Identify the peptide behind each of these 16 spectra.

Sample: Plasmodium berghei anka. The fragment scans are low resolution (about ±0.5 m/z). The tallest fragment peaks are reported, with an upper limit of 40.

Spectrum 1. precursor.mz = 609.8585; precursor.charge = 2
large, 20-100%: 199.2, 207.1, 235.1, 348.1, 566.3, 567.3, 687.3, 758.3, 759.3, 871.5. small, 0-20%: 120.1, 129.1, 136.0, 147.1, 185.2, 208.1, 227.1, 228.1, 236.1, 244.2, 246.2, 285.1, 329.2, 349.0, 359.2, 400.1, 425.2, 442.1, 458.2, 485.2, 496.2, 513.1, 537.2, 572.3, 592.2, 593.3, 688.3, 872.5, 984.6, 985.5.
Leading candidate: SFLIAN[Deamidated]NVLVK [90%] or SFLIANN[Deamidated]VLVK [5%]
Assignments under the best match:
- 147.1: y(1)
- 246.2: y(2)
- 359.2: y(3)
- 458.2: y(4)
- 572.3: y(5)
- 687.3: y(6)
- 758.3: y(7)
- 871.5: y(8)
- 984.6: y(9)
- 566.3: y(10)²⁺
- 235.1: b(2)
- 348.1: b(3)
- 129.1: y(1)-H2O
- 207.1: a(2)
- 120.1: F immonium
- 688.3: y(6) M+1
- 759.3: y(7) M+1
- 872.5: y(8) M+1
- 985.5: y(9) M+1

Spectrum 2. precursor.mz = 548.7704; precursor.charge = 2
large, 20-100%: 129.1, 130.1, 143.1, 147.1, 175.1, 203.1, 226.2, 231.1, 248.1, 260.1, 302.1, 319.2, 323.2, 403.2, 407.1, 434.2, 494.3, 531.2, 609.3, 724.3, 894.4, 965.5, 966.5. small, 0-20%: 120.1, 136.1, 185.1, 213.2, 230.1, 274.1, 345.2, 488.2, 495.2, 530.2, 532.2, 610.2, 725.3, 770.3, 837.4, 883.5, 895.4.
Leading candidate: MAGIDN[Deamidated]SFLK [99%]
Assignments:
- 147.1: y(1)
- 260.1: y(2)
- 407.1: y(3)
- 494.3: y(4)
- 609.3: y(5)
- 724.3: y(6)
- 837.4: y(7)
- 894.4: y(8)
- 965.5: y(9)
- 203.1: b(2)
- 488.2: b(5)
- 129.1: y(1)-H2O
- 185.1: b(2)-H2O
- 175.1: a(2)
- 345.2: a(4)
- 120.1: F immonium
- 495.2: y(4) M+1
- 610.2: y(5) M+1
- 725.3: y(6) M+1
- 895.4: y(8) M+1
- 966.5: y(9) M+1

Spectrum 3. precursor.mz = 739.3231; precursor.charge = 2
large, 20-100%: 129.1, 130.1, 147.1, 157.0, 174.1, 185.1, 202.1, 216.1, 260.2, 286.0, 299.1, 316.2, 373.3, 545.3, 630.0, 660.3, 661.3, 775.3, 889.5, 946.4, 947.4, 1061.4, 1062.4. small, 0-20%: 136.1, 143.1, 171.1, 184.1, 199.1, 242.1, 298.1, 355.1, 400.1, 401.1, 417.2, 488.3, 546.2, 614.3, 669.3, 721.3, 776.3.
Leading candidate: NSNTDGNDN[Deamidated]GDLIK [99%]
Assignments:
- 147.1: y(1)
- 260.2: y(2)
- 373.3: y(3)
- 488.3: y(4)
- 545.3: y(5)
- 660.3: y(6)
- 775.3: y(7)
- 889.5: y(8)
- 946.4: y(9)
- 1061.4: y(10)
- 202.1: b(2)
- 316.2: b(3)
- 417.2: b(4)
- 129.1: y(1)-H2O
- 242.1: y(2)-H2O
- 184.1: b(2)-H2O
- 185.1: b(2)-NH3
- 298.1: b(3)-H2O
- 299.1: b(3)-NH3
- 400.1: b(4)-NH3
- 174.1: a(2)
- 546.2: y(5) M+1
- 661.3: y(6) M+1
- 776.3: y(7) M+1
- 947.4: y(9) M+1
- 1062.4: y(10) M+1

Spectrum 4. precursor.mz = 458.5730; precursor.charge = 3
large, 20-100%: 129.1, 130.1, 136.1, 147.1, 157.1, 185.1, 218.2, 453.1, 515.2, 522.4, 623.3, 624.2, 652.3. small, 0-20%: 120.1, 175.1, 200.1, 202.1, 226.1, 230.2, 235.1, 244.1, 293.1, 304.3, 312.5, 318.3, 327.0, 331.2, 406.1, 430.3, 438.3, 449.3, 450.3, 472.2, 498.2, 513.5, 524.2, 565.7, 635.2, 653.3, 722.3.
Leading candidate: KN[Deamidated]GVDHVYELAK [99%]
Assignments:
- 147.1: y(1)
- 218.2: y(2)
- 331.2: y(3)
- 623.3: y(5)
- 722.3: y(6)
- 430.3: y(7)²⁺
- 565.7: y(10)²⁺
- 244.1: b(2)
- 515.2: b(5)
- 652.3: b(6)
- 327.0: b(6)²⁺
- 522.4: b(9)²⁺
- 129.1: y(1)-H2O
- 200.1: y(2)-H2O
- 498.2: b(5)-NH3
- 136.1: Y immonium
- 624.2: y(5) M+1

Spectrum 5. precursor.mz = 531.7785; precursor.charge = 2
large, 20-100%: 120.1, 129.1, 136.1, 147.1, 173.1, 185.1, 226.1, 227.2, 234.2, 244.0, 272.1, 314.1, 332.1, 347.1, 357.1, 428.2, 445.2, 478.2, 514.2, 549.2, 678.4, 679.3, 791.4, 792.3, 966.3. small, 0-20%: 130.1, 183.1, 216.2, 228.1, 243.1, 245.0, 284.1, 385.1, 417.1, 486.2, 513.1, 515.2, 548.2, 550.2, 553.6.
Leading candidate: N[Deamidated]GVLEAMISK [99%]
Assignments:
- 147.1: y(1)
- 234.2: y(2)
- 347.1: y(3)
- 478.2: y(4)
- 549.2: y(5)
- 678.4: y(6)
- 791.4: y(7)
- 173.1: b(2)
- 272.1: b(3)
- 385.1: b(4)
- 514.2: b(5)
- 129.1: y(1)-H2O
- 216.2: y(2)-H2O
- 244.0: a(3)
- 357.1: a(4)
- 486.2: a(5)
- 515.2: b(5) M+1
- 550.2: y(5) M+1
- 679.3: y(6) M+1
- 792.3: y(7) M+1

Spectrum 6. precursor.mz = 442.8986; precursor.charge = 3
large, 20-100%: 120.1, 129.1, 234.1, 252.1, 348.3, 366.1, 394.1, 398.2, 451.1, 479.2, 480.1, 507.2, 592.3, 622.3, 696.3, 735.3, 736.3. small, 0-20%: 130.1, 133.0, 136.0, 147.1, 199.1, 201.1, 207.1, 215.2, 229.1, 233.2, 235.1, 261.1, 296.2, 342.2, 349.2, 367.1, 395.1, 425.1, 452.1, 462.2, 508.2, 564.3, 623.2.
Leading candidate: HNNLIIDIC[Carbamidomethyl]SK [99%]
Assignments:
- 147.1: y(1)
- 234.1: y(2)
- 394.1: y(3)
- 507.2: y(4)
- 622.3: y(5)
- 735.3: y(6)
- 252.1: b(2)
- 366.1: b(3)
- 479.2: b(4)
- 592.3: b(5)
- 129.1: y(1)-H2O
- 462.2: b(4)-NH3
- 367.1: b(3) M+1
- 395.1: y(3) M+1
- 480.1: b(4) M+1
- 508.2: y(4) M+1
- 623.2: y(5) M+1
- 736.3: y(6) M+1

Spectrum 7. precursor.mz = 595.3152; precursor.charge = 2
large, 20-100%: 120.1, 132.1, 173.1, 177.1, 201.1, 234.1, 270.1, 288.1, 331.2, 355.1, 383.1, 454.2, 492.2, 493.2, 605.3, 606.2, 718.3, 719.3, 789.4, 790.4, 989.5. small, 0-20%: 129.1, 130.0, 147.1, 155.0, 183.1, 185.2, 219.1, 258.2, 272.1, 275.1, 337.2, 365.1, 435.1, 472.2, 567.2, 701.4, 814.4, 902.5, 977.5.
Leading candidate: EASLAILGC[Carbamidomethyl]QK [99%]
Assignments:
- 147.1: y(1)
- 275.1: y(2)
- 435.1: y(3)
- 492.2: y(4)
- 605.3: y(5)
- 718.3: y(6)
- 789.4: y(7)
- 902.5: y(8)
- 989.5: y(9)
- 201.1: b(2)
- 288.1: b(3)
- 472.2: b(5)
- 129.1: y(1)-H2O
- 258.2: y(2)-NH3
- 701.4: y(6)-NH3
- 183.1: b(2)-H2O
- 270.1: b(3)-H2O
- 383.1: b(4)-H2O
- 454.2: b(5)-H2O
- 567.2: b(6)-H2O
- 173.1: a(2)
- 493.2: y(4) M+1
- 606.2: y(5) M+1
- 719.3: y(6) M+1
- 790.4: y(7) M+1

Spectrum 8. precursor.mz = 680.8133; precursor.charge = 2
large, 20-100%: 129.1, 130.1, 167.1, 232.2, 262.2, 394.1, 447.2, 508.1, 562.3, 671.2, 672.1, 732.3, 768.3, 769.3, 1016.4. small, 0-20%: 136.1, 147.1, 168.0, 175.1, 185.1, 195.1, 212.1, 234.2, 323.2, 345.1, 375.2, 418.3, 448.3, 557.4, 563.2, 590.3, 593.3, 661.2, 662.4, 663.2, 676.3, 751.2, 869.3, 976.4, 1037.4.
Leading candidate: KTDFTPYNC[Carbamidomethyl]SK [99%]
Assignments:
- 147.1: y(1)
- 234.2: y(2)
- 394.1: y(3)
- 508.1: y(4)
- 671.2: y(5)
- 768.3: y(6)
- 869.3: y(7)
- 1016.4: y(8)
- 345.1: b(3)
- 593.3: b(5)
- 129.1: y(1)-H2O
- 751.2: y(6)-NH3
- 557.4: y(9)-H2O²⁺
- 212.1: b(2)-H2O
- 136.1: Y immonium
- 769.3: y(6) M+1

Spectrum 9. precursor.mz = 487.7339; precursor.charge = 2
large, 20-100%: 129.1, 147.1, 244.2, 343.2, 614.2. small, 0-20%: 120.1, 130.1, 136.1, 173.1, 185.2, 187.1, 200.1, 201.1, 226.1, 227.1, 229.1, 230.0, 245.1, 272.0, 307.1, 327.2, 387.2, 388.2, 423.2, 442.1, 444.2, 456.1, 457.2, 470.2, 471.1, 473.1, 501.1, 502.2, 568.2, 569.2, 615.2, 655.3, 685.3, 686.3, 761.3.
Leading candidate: EC[Carbamidomethyl]DNLVPK [99%]
Assignments:
- 147.1: y(1)
- 244.2: y(2)
- 343.2: y(3)
- 685.3: y(6)
- 423.2: y(7)²⁺
- 129.1: y(1)-H2O
- 226.1: y(2)-H2O
- 272.0: b(2)-H2O
- 387.2: b(3)-H2O
- 501.1: b(4)-H2O
- 614.2: b(5)-H2O

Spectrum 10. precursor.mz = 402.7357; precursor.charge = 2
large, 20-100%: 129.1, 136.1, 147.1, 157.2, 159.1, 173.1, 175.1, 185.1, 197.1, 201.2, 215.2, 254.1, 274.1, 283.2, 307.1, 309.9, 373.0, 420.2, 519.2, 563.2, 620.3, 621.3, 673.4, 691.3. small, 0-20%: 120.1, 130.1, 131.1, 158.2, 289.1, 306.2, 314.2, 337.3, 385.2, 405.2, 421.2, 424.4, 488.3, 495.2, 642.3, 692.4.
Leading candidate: LATVLC[Carbamidomethyl]K [99%]
Assignments:
- 147.1: y(1)
- 307.1: y(2)
- 420.2: y(3)
- 519.2: y(4)
- 620.3: y(5)
- 691.3: y(6)
- 185.1: b(2)
- 385.2: b(4)
- 129.1: y(1)-H2O
- 289.1: y(2)-H2O
- 673.4: y(6)-H2O
- 157.2: a(2)
- 421.2: y(3) M+1
- 621.3: y(5) M+1
- 692.4: y(6) M+1

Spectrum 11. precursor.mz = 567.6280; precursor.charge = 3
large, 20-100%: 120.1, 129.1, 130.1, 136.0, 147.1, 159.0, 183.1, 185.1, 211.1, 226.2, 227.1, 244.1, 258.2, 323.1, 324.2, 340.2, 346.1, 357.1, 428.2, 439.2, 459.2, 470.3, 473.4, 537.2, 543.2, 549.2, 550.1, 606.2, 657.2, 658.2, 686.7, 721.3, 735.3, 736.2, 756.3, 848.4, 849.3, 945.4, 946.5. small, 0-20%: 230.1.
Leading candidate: C[Carbamidomethyl]PVADNVPIEFLAQK [99%]
Assignments:
- 147.1: y(1)
- 346.1: y(3)
- 459.2: y(4)
- 606.2: y(5)
- 735.3: y(6)
- 848.4: y(7)
- 945.4: y(8)
- 473.4: y(8)²⁺
- 357.1: b(3)
- 428.2: b(4)
- 543.2: b(5)
- 657.2: b(6)
- 756.3: b(7)
- 230.1: y(4)²⁺ or a(2)
- 258.2: b(2) or y(2)-NH3
- 120.1: F immonium
- 658.2: b(6) M+1
- 736.2: y(6) M+1
- 946.5: y(8) M+1

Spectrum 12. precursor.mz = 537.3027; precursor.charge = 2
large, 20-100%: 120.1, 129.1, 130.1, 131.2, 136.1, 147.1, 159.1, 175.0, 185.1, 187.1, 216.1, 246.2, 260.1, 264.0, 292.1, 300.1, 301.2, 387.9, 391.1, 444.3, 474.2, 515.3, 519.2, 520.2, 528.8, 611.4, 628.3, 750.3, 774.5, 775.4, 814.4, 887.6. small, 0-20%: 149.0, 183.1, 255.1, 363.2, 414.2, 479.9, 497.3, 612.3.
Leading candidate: N[Deamidated]AIYHTILK [99%]
Assignments:
- 147.1: y(1)
- 260.1: y(2)
- 474.2: y(4)
- 611.4: y(5)
- 774.5: y(6)
- 387.9: y(6)²⁺
- 887.6: y(7)
- 444.3: y(7)²⁺
- 479.9: y(8)²⁺
- 187.1: b(2)
- 300.1: b(3)
- 814.4: b(7)
- 129.1: y(1)-H2O
- 159.1: a(2)
- 136.1: Y immonium
- 612.3: y(5) M+1
- 775.4: y(6) M+1

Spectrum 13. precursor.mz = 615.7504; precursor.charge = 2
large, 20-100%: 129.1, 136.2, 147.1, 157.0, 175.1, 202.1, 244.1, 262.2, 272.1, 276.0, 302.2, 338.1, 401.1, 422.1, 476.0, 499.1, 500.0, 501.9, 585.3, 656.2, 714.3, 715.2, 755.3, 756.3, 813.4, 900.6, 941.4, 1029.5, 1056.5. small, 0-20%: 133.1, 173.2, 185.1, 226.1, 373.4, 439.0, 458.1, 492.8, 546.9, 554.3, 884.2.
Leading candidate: SSDGEVAYC[Carbamidomethyl]DK [99%]
Assignments:
- 262.2: y(2)
- 422.1: y(3)
- 585.3: y(4)
- 656.2: y(5)
- 755.3: y(6)
- 884.2: y(7)
- 941.4: y(8)
- 1056.5: y(9)
- 175.1: b(2)
- 476.0: b(5)
- 129.1: y(1)-H2O
- 244.1: y(2)-H2O
- 157.0: b(2)-H2O
- 272.1: b(3)-H2O
- 458.1: b(5)-H2O
- 147.1: y(1) or a(2)
- 136.2: Y immonium
- 756.3: y(6) M+1

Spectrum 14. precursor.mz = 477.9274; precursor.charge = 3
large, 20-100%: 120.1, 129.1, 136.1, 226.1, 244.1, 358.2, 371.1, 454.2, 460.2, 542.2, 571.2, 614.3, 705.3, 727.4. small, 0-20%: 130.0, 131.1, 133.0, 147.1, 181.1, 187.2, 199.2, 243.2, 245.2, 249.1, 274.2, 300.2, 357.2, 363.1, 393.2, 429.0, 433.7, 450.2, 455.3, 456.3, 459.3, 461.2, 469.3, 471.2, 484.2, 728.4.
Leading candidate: NKDIAYLC[Carbamidomethyl]PLPK [99%]
Assignments:
- 147.1: y(1)
- 244.1: y(2)
- 357.2: y(3)
- 454.2: y(4)
- 614.3: y(5)
- 727.4: y(6)
- 243.2: b(2)
- 358.2: b(3)
- 471.2: b(4)
- 542.2: b(5)
- 705.3: b(6)
- 129.1: y(1)-H2O
- 226.1: b(2)-NH3 or y(2)-H2O
- 136.1: Y immonium
- 455.3: y(4) M+1
- 728.4: y(6) M+1

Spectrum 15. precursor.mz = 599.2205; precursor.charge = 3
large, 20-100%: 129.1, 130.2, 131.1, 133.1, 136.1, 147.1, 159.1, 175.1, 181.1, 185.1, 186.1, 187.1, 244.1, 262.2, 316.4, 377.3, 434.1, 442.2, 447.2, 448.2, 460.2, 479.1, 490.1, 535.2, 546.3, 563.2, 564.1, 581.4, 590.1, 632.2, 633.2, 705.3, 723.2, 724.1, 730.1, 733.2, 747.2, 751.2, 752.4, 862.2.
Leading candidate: NRYEC[Carbamidomethyl]LDDGDES[Phospho]DK [99%]
Assignments:
- 147.1: y(1)
- 262.2: y(2)
- 730.1: y(6)
- 434.1: b(3)
- 563.2: b(4)
- 723.2: b(5)
- 129.1: y(1)-H2O
- 460.2: y(4)-H3PO4
- 632.2: y(6)-H3PO4
- 546.3: b(4)-NH3
- 705.3: b(5)-H2O
- 535.2: a(4)
- 136.1: Y immonium
- 564.1: b(4) M+1
- 633.2: y(6)-H3PO4 M+1
- 724.1: b(5) M+1

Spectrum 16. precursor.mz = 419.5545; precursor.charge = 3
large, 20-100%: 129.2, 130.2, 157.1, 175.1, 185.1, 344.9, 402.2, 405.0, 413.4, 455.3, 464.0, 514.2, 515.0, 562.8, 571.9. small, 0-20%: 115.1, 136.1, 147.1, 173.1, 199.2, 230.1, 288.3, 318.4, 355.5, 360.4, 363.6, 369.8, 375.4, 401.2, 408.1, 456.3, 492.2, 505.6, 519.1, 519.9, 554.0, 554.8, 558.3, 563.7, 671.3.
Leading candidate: NN[Deamidated]TTHIRPFR [90%] or N[Deamidated]NTTHIRPFR [5%]
Assignments under the best match:
- 175.1: y(1)
- 288.3: y(4)²⁺
- 344.9: y(5)²⁺
- 413.4: y(6)²⁺
- 464.0: y(7)²⁺
- 514.2: y(8)²⁺
- 571.9: y(9)²⁺
- 230.1: b(2)
- 401.2: y(3)-H2O
- 402.2: y(3)-NH3
- 558.3: y(4)-NH3